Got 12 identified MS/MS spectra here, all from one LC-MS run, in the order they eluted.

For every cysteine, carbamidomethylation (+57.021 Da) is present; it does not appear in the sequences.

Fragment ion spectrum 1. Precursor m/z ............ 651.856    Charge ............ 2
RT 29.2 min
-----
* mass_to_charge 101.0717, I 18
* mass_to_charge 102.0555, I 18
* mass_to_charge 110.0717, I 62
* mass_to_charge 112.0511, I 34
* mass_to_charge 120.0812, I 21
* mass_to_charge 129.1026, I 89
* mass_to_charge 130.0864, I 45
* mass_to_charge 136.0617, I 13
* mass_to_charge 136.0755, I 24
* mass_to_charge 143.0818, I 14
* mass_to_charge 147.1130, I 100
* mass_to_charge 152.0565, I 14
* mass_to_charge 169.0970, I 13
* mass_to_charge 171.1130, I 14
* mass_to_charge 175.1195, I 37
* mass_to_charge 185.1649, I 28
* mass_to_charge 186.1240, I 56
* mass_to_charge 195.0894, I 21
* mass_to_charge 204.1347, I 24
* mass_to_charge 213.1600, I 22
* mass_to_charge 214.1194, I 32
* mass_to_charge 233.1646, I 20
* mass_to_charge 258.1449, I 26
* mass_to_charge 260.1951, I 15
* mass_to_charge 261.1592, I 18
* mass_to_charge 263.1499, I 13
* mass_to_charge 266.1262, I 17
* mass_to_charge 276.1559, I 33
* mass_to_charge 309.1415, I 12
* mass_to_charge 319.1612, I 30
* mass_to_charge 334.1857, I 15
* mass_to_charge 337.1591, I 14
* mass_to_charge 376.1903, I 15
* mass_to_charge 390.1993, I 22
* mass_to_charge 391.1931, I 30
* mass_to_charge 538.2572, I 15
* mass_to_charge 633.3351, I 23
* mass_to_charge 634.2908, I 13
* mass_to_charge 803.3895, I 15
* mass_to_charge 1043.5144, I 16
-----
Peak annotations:
m/z 147.1130: y1
m/z 129.1026: y1-H2O
m/z 186.1240: a2
m/z 130.0864: y1-NH3
m/z 214.1194: b2
m/z 102.0555: E immonium
m/z 101.0717: Q immonium
m/z 1043.5144: b9
m/z 334.1857: b6-H2O++
m/z 260.1951: y2
Proposed peptide: NVVTRDEQTIK - 90%
Monoisotopic mass: 1301.6939 Da

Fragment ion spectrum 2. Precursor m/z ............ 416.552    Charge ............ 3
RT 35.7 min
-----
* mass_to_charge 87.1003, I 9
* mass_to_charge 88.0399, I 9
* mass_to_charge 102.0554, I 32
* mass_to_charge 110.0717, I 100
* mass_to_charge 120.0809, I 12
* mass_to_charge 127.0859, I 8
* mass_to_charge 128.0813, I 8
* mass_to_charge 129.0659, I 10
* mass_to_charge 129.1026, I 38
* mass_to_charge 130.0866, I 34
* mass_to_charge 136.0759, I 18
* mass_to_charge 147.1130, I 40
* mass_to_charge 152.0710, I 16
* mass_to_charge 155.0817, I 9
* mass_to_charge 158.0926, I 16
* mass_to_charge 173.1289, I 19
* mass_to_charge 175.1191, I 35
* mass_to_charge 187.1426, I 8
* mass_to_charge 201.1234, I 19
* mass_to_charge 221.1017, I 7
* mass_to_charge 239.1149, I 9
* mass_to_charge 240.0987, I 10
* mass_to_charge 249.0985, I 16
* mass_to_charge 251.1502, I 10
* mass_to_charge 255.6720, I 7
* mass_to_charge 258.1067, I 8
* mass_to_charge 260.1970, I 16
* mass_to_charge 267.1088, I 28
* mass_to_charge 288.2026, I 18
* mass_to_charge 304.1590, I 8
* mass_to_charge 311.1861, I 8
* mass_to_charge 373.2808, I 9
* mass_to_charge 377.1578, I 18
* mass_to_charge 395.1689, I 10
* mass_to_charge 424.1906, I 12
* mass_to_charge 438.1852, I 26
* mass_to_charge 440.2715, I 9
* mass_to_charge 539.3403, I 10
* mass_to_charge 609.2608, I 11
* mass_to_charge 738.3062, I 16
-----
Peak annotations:
m/z 110.0717: H immonium
m/z 147.1130: y1
m/z 129.1026: y1-H2O
m/z 130.0866: y1-NH3
m/z 102.0554: E immonium
m/z 267.1088: b2
m/z 438.1852: b7++
m/z 377.1578: b3-H2O
m/z 260.1970: y2
m/z 738.3062: b6
m/z 249.0985: b2-H2O
m/z 609.2608: b5
m/z 251.1502: int. HL
m/z 395.1689: b3
m/z 240.0987: int. EQ-H2O
m/z 239.1149: a2
m/z 88.0399: D immonium
m/z 373.2808: y3
m/z 258.1067: int. EQ
m/z 311.1861: y5-H2O++
m/z 187.1426: y3++
m/z 255.6720: y4++
Proposed peptide: HEQVDEHLLK - 99%
Monoisotopic mass: 1246.6306 Da

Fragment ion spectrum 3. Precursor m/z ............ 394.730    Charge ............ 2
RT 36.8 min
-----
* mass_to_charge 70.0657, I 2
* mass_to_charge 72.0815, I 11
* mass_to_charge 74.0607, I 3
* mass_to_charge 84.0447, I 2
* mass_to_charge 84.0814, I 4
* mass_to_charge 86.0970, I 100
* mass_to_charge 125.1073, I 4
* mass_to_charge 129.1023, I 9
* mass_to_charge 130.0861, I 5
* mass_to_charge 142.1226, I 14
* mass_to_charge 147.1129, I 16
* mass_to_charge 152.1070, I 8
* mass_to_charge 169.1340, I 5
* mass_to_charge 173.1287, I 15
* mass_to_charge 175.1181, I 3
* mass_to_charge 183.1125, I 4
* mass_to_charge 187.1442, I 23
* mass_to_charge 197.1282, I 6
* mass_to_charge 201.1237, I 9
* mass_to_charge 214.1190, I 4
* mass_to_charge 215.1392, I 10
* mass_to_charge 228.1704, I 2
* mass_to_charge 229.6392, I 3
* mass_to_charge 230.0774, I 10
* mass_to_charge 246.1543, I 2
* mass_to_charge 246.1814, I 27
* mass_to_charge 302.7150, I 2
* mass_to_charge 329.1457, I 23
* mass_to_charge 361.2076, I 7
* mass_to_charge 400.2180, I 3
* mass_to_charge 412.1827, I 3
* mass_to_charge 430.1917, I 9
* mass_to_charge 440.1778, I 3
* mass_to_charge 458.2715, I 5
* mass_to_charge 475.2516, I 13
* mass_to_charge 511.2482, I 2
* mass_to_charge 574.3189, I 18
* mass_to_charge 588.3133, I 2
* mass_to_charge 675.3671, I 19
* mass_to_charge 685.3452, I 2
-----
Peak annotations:
m/z 86.0970: L/I immonium
m/z 246.1814: y2
m/z 187.1442: a2
m/z 329.1457: int. VND
m/z 675.3671: y6
m/z 574.3189: y5
m/z 147.1129: y1
m/z 173.1287: int. TV-CO
m/z 475.2516: y4
m/z 72.0815: V immonium
m/z 215.1392: b2
m/z 230.0774: int. ND
m/z 430.1917: int. TVND
m/z 201.1237: int. TV
m/z 129.1023: y1-H2O
m/z 361.2076: y3
m/z 197.1282: b2-H2O
m/z 130.0861: y1-NH3
m/z 84.0814: K-NH3 immonium
m/z 214.1190: int. VN
m/z 183.1125: int. TV-H2O
m/z 74.0607: T immonium
m/z 228.1704: y2-H2O
Proposed peptide: LTVNDVK - 99%
Monoisotopic mass: 787.4440 Da

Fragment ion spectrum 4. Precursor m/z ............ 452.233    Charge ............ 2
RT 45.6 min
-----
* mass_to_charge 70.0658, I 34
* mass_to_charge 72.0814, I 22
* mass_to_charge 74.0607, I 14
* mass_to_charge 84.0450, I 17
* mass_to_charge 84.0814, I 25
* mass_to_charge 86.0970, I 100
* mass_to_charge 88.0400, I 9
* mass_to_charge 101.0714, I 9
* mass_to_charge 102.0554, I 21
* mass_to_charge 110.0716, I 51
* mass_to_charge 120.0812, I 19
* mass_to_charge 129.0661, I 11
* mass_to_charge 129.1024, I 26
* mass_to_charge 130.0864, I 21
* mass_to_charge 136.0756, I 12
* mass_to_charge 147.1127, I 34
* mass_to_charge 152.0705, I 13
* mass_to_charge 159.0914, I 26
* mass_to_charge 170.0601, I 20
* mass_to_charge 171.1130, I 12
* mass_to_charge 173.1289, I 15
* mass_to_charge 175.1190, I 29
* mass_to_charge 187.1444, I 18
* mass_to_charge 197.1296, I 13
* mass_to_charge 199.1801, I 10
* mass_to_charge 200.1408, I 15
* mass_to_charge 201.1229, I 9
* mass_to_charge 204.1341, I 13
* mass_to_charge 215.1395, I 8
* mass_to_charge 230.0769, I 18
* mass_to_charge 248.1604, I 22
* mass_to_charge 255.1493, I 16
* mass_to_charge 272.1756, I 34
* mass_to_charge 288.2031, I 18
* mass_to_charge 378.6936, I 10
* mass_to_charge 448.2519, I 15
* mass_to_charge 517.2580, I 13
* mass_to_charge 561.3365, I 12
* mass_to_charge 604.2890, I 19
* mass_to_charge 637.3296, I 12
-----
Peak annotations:
m/z 86.0970: L/I immonium
m/z 70.0658: P immonium
m/z 147.1127: y1
m/z 272.1756: a2
m/z 129.1024: y1-H2O
m/z 159.0914: W immonium
m/z 84.0814: K-NH3 immonium
m/z 248.1604: y2
m/z 130.0864: y1-NH3
m/z 604.2890: y6
m/z 74.0607: T immonium
m/z 517.2580: y5
m/z 88.0400: D immonium
Proposed peptide: WISPGDTK - 98%
Monoisotopic mass: 902.4498 Da

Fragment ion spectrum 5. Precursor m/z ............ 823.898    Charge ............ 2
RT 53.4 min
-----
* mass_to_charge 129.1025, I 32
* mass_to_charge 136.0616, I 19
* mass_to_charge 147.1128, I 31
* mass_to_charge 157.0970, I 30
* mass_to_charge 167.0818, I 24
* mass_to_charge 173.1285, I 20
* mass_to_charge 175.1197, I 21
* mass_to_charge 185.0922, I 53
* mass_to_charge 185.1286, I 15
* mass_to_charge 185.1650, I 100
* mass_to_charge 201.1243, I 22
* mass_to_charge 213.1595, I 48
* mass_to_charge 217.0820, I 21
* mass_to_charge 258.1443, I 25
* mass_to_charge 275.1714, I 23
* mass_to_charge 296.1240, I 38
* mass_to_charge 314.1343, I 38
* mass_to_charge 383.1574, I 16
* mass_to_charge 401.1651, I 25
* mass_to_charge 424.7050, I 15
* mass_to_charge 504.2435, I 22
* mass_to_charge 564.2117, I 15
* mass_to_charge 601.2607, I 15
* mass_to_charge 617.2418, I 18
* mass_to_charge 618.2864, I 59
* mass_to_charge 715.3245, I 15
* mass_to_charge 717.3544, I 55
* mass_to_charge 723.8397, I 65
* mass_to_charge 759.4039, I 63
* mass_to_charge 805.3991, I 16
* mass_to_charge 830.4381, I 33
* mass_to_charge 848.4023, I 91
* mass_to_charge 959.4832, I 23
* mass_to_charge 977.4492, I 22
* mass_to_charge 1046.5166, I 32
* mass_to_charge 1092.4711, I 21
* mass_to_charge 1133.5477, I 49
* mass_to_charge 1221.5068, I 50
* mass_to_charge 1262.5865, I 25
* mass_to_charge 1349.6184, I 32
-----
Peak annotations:
m/z 185.1650: int. IV-CO
m/z 723.8397: y13++
m/z 618.2864: y5
m/z 717.3544: y6
m/z 185.0922: int. SP
m/z 1133.5477: y10
m/z 213.1595: int. IV
m/z 296.1240: int. PSE-H2O
m/z 314.1343: int. PSE
m/z 830.4381: y7
m/z 1349.6184: y12
m/z 129.1025: y1-H2O
m/z 1046.5166: y9
m/z 147.1128: y1
m/z 157.0970: int. SP-CO
m/z 1262.5865: y11
m/z 258.1443: y2-NH3
m/z 401.1651: int. SPSE
m/z 167.0818: int. SP-H2O
m/z 275.1714: y2
m/z 959.4832: y8
m/z 504.2435: y4
m/z 201.1243: b2
m/z 217.0820: int. SE
m/z 173.1285: a2
m/z 617.2418: int. PSESSE
m/z 715.3245: y13-NH3++
m/z 601.2607: y5-NH3
Proposed peptide: ISPSESSEIVNNDQK - 99%
Monoisotopic mass: 1645.7795 Da

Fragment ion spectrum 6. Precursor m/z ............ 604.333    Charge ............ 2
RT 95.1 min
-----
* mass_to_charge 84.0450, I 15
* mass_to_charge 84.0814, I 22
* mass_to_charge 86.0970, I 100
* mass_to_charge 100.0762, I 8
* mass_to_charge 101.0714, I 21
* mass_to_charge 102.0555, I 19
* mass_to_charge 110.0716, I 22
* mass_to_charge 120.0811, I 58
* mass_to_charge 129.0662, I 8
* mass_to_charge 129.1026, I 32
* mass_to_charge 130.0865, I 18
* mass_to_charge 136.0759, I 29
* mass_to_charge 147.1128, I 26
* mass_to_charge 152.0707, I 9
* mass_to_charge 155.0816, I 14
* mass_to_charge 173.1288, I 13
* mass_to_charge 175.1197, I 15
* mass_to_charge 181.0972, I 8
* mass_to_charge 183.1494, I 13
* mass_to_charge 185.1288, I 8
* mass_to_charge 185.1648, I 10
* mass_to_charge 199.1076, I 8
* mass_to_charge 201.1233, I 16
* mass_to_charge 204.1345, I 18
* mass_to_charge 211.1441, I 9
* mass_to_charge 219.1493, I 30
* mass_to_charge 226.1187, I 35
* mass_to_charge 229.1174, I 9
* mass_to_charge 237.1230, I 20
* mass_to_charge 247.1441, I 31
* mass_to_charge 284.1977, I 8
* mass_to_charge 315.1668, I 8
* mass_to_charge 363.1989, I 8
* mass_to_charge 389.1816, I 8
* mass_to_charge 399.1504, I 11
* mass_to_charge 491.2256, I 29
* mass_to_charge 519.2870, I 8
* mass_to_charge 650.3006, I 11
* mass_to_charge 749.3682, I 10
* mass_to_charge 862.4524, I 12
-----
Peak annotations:
m/z 86.0970: L/I immonium
m/z 120.0811: F immonium
m/z 129.1026: y1-H2O
m/z 247.1441: b2
m/z 219.1493: a2
m/z 147.1128: y1
m/z 84.0814: K-NH3 immonium
m/z 102.0555: E immonium
m/z 130.0865: y1-NH3
m/z 204.1345: y2
m/z 201.1233: int. VE-CO
m/z 84.0450: E-H2O immonium
m/z 862.4524: y8
m/z 650.3006: y6
m/z 749.3682: y7
m/z 229.1174: int. VE
Proposed peptide: VFVLVEESTGK - 99%
Monoisotopic mass: 1206.6496 Da

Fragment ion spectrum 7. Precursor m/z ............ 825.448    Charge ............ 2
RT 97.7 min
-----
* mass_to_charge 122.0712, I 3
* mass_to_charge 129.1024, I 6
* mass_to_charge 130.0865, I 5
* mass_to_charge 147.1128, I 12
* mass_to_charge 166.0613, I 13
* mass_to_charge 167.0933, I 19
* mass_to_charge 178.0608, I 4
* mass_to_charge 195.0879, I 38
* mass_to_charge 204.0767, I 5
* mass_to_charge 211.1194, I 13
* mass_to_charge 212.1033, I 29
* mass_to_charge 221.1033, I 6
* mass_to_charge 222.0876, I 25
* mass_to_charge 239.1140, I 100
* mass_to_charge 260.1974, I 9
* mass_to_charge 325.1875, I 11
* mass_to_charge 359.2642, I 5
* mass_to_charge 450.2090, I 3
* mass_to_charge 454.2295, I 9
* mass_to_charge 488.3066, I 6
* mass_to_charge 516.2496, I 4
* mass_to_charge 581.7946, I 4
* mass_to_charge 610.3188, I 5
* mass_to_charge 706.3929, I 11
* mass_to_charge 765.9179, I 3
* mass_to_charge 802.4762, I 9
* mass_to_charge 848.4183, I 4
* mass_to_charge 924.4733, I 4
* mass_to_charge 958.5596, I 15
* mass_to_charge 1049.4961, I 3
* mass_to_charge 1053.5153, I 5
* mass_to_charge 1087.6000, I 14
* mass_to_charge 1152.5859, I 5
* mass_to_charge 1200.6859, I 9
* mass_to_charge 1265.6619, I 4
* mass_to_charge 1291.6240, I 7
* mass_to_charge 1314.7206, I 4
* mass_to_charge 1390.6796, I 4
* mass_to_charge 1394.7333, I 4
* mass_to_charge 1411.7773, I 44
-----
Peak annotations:
m/z 239.1140: b2
m/z 1411.7773: y13
m/z 212.1033: int. PN
m/z 958.5596: y9
m/z 1087.6000: y10
m/z 211.1194: a2
m/z 147.1128: y1
m/z 706.3929: y13++
m/z 325.1875: int. PNI
m/z 1200.6859: y11
m/z 454.2295: int. PNIE
m/z 260.1974: y2
m/z 1291.6240: b12
m/z 221.1033: b2-H2O
m/z 129.1024: y1-H2O
m/z 488.3066: y4
m/z 130.0865: y1-NH3
m/z 359.2642: y3
m/z 610.3188: int. PNIEGV
m/z 581.7946: b11++
m/z 1390.6796: b13
m/z 848.4183: b8
m/z 516.2496: b10-H2O++
m/z 1314.7206: y12
m/z 1049.4961: b10
m/z 765.9179: y14-H2O++
m/z 450.2090: b4
Proposed peptide: THPNIEGVSNLEVIK - 99%
Monoisotopic mass: 1648.8784 Da

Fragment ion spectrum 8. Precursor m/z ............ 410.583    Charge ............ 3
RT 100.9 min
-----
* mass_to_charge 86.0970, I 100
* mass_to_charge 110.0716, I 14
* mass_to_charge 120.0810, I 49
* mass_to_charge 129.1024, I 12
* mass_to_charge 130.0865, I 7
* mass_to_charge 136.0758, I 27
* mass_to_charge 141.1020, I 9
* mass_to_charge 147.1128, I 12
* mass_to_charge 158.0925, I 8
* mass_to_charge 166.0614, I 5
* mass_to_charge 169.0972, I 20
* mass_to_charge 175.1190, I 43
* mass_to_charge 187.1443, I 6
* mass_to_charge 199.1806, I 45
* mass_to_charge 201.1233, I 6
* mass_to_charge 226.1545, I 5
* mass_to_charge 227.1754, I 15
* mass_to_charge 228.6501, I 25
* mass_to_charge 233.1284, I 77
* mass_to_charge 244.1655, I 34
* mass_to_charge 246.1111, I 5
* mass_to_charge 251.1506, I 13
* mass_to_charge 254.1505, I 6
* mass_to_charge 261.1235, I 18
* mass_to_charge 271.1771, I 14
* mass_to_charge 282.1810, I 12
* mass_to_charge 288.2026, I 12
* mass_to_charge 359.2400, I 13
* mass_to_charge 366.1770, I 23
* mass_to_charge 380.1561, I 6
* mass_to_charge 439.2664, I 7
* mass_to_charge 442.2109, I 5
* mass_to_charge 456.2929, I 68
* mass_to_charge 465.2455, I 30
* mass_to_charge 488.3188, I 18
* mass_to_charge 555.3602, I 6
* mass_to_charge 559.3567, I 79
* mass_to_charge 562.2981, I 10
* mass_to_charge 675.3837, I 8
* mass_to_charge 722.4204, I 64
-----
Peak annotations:
m/z 86.0970: L/I immonium
m/z 233.1284: b4++
m/z 456.2929: y4
m/z 175.1190: y1
m/z 465.2455: b4
m/z 228.6501: y4++
m/z 366.1770: b3
m/z 169.0972: int. PA
m/z 271.1771: y2-NH3
m/z 110.0716: H immonium
m/z 359.2400: y3
m/z 251.1506: b2
m/z 288.2026: y2
m/z 282.1810: int. PAL
m/z 562.2981: b5
m/z 141.1020: int. PA-CO
m/z 675.3837: b6
m/z 158.0925: y1-NH3
m/z 439.2664: y4-NH3
m/z 555.3602: y5
Proposed peptide: LHDVPIVPALR - 99%
Monoisotopic mass: 1228.7292 Da

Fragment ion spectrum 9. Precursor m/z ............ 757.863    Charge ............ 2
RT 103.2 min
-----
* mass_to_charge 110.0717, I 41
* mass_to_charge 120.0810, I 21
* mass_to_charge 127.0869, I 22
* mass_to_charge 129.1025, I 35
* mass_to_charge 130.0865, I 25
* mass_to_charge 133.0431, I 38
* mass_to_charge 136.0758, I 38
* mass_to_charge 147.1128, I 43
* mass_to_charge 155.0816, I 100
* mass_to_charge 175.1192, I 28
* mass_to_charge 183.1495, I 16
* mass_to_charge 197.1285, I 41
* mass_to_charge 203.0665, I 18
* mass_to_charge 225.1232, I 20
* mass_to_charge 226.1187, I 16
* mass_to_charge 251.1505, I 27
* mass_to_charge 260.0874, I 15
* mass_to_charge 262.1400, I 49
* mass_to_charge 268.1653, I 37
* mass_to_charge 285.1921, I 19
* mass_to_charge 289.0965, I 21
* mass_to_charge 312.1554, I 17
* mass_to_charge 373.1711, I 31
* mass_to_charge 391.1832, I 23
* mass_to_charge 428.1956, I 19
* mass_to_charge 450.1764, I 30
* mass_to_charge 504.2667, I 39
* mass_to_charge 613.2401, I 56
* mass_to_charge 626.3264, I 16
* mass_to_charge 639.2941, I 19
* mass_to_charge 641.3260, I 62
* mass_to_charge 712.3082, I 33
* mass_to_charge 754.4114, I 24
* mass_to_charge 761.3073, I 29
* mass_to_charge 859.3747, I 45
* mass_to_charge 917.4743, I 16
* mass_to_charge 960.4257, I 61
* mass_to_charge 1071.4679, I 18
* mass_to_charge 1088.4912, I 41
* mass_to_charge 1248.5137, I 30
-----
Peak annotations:
m/z 641.3260: y5
m/z 262.1400: y2
m/z 147.1128: y1
m/z 197.1285: a2
m/z 110.0717: H immonium
m/z 504.2667: y4
m/z 136.0758: Y immonium
m/z 129.1025: y1-H2O
m/z 373.1711: y3-H2O
m/z 761.3073: b7
m/z 130.0865: y1-NH3
m/z 754.4114: y6
m/z 391.1832: y3
m/z 225.1232: b2
m/z 312.1554: b3
m/z 917.4743: y7
m/z 260.0874: int. SDG
Proposed peptide: (-17.03)-QLSDGNYIHLEDK - 99%
Monoisotopic mass: 1513.7049 Da

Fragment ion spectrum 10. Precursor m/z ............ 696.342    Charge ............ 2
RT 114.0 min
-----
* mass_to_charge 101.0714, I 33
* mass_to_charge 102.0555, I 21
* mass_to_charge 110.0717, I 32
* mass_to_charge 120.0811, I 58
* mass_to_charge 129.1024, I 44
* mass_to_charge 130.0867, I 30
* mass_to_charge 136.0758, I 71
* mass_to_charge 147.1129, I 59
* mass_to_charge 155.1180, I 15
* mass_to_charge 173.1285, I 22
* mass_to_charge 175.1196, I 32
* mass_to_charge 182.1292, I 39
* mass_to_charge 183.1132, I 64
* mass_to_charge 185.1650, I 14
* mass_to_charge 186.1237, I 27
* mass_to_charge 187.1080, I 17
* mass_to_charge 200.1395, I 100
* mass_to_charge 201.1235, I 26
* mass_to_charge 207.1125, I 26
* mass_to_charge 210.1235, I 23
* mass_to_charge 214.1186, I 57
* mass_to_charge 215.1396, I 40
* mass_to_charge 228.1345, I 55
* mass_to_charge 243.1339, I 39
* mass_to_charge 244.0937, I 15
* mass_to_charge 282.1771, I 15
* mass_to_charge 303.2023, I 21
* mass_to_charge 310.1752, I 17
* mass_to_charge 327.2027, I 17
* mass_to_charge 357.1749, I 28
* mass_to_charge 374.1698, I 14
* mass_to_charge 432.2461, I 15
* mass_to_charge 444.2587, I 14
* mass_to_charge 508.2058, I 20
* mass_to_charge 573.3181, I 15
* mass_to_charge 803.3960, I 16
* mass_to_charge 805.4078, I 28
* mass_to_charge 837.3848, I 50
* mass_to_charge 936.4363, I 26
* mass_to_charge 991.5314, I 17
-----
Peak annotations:
m/z 147.1129: y1
m/z 129.1024: y1-H2O
m/z 215.1396: a2
m/z 243.1339: b2
m/z 130.0867: y1-NH3
m/z 357.1749: b3
m/z 936.4363: y8
m/z 102.0555: E immonium
m/z 508.2058: y4
Proposed peptide: IENVVTEVMDDK - 90%
Monoisotopic mass: 1390.6650 Da

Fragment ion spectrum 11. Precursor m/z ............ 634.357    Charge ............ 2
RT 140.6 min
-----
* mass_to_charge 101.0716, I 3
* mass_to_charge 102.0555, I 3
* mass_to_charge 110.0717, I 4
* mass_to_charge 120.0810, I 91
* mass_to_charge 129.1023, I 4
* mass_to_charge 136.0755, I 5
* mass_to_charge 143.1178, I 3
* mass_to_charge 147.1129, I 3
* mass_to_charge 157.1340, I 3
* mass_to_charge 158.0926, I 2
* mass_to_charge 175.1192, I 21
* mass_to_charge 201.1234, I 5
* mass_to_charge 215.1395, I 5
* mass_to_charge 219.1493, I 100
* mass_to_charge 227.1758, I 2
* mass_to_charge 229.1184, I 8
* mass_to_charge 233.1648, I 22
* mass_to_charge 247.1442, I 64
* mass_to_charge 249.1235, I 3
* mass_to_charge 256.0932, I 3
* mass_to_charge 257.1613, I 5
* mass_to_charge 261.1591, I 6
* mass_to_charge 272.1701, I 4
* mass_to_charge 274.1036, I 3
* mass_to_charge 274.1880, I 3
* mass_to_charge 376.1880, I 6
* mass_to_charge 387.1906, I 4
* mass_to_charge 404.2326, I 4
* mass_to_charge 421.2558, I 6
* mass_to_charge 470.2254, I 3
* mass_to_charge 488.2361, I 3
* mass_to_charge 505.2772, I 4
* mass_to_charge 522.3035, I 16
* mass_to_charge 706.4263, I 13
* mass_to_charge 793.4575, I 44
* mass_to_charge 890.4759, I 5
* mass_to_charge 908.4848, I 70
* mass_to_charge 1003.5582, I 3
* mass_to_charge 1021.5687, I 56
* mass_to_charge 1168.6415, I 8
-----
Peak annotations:
m/z 219.1493: a2
m/z 120.0810: F immonium
m/z 908.4848: y8
m/z 247.1442: b2
m/z 1021.5687: y9
m/z 793.4575: y7
m/z 233.1648: int. FI-CO
m/z 175.1192: y1
m/z 522.3035: y4
m/z 706.4263: y6
m/z 229.1184: int. ID
m/z 1168.6415: y10
m/z 261.1591: int. FI
m/z 376.1880: int. FID
m/z 421.2558: y3
m/z 201.1234: int. ID-CO
m/z 257.1613: y2-NH3
m/z 215.1395: int. IT
m/z 890.4759: y8-H2O
m/z 387.1906: int. IDSA
m/z 404.2326: y3-NH3
m/z 505.2772: y4-NH3
m/z 274.1036: int. DSA
m/z 249.1235: int. TF
m/z 274.1880: y2
m/z 256.0932: int. DSA-H2O
m/z 1003.5582: y9-H2O
m/z 158.0926: y1-NH3
Proposed peptide: VFIDSAITFVR - 99%
Monoisotopic mass: 1266.6972 Da

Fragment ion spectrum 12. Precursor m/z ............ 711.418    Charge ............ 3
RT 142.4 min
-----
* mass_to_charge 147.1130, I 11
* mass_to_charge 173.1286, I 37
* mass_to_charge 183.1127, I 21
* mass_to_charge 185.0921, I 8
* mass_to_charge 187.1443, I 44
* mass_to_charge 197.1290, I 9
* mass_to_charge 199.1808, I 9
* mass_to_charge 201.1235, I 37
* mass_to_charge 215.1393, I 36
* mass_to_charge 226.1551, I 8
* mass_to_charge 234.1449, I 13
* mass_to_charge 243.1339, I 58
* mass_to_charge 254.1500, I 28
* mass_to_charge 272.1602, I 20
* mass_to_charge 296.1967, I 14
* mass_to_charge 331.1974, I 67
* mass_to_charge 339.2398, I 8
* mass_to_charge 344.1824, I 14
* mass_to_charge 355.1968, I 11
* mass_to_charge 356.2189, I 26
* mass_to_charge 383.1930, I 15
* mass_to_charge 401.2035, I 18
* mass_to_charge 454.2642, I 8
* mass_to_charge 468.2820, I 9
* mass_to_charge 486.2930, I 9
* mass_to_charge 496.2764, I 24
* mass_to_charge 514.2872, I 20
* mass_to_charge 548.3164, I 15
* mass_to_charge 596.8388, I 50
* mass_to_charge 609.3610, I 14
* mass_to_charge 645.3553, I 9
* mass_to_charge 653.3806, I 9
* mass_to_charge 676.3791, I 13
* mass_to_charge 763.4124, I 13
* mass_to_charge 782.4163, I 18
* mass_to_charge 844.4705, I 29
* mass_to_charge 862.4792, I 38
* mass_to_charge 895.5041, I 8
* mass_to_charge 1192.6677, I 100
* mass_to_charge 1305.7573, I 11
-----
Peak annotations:
m/z 1192.6677: y11
m/z 331.1974: y3
m/z 243.1339: int. IE
m/z 596.8388: y11++
m/z 187.1443: int. TI-CO
m/z 173.1286: a2
m/z 201.1235: b2
m/z 215.1393: int. TI
m/z 254.1500: int. TIG-H2O
m/z 356.2189: int. IEL
m/z 183.1127: b2-H2O
m/z 272.1602: int. TIG
m/z 782.4163: y7
m/z 401.2035: int. GTIE
m/z 548.3164: y10++
m/z 296.1967: b3-H2O
m/z 344.1824: int. TIE
m/z 676.3791: int. PSLLHQ
m/z 234.1449: y2
m/z 147.1130: y1
m/z 1305.7573: y12
m/z 653.3806: y12++
m/z 645.3553: y6
m/z 197.1290: int. VP
m/z 895.5041: y8
m/z 185.0921: int. PS
m/z 454.2642: b5-H2O
Proposed peptide: VTIGTIELIPSLLHQSVPSK - 99%
Monoisotopic mass: 2131.2253 Da

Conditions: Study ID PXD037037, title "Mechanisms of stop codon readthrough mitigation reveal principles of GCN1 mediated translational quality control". Species listed for the study: Caenorhabditis elegans and Homo sapiens. The proteins had been digested by trypsin. The peptide ions were fragmented by HCD; the mass spectrometer was Q Exactive HF.